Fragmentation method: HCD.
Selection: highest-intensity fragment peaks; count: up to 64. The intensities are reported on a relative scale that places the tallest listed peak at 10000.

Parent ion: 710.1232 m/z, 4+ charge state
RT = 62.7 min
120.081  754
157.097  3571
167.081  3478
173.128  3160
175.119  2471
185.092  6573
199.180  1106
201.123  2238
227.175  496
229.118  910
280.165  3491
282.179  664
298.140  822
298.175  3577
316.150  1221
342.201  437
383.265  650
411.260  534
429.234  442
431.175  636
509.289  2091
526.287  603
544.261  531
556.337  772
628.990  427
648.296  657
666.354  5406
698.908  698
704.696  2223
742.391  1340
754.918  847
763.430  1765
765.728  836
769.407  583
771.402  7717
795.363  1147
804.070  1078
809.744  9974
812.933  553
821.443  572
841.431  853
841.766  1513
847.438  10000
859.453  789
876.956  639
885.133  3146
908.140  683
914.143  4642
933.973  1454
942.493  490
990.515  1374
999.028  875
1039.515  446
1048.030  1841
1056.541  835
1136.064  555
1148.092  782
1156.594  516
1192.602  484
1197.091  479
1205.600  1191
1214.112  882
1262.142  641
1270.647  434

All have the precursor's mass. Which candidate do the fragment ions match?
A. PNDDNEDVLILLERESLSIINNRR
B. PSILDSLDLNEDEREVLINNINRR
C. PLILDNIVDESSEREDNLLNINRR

Selected: B, PSILDSLDLNEDEREVLINNINRR. Matched b and y ions per candidate: 3 for A, 24 for B and 4 for C.

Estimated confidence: 0.99
Marked peaks: 175.119 y1 +R | 556.337 y9^2 | 698.908 y11^2 +RE | 763.430 y12^2 +E | 509.289 y12^3 | 942.493 y15^2 +NED | 999.028 y16^2 +L | 666.354 y16^3 | 1056.541 y17^2 +D | 704.696 y17^3 | 742.391 y18^3 +L | 1156.594 y19^2 +S | 771.402 y19^3 | 1214.112 y20^2 +D | 809.744 y20^3 | 1270.647 y21^2 +L | 847.438 y21^3 | 885.133 y22^3 +I | 914.143 y23^3 +S | 185.092 b2 +PS | 298.175 b3 +I | 411.260 b4 +L | 526.287 b5 +D | 841.431 b8 +SLD | 769.407 y6-NH3 | 754.918 y12-NH3^2 | 876.956 y14-NH3^2 | 933.973 y15-NH3^2 | 990.515 y16-NH3^2 | 1048.030 y17-NH3^2 | 1148.092 y19-NH3^2 | 1205.600 y20-NH3^2 | 1262.142 y21-NH3^2 | 167.081 b2-H2O | 280.165 b3-H2O | 157.097 a2 | 383.265 a4 | 173.128 int(SI-CO) | 199.180 int(IL-CO) | 201.123 int(SI) | 227.175 int(IL) | 229.118 int(LD) | 298.140 int(LDS-H2O) | 316.150 int(LDS) | 342.201 int(ILD) | 429.234 int(SILD) | 431.175 int(DSLD)